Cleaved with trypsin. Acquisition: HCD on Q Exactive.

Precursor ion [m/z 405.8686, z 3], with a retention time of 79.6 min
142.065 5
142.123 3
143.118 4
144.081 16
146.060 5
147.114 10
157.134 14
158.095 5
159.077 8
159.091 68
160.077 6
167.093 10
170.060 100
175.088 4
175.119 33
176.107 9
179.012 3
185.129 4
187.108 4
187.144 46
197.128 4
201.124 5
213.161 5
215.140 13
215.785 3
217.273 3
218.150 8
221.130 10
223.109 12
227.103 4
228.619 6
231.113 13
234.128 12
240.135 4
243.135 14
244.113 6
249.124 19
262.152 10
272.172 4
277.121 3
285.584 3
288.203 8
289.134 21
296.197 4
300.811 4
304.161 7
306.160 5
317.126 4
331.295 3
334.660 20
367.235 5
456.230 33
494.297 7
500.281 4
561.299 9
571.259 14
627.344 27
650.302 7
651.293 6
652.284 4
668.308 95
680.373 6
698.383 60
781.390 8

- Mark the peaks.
  - y1, 175.119
- y2, 262.152
- y3, 456.230
- y3 2+, 228.619
- y4, 571.259
- y5, 668.308
- y5 2+, 334.660
- y6, 781.390
- y1-NH3, 158.095
- y5-H2O, 650.302
- y5-NH3, 651.293
- a2, 306.160
- imm W, 159.091

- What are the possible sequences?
  WFTIPDH[+57.0215]SR, fairly confident

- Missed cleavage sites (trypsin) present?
  None.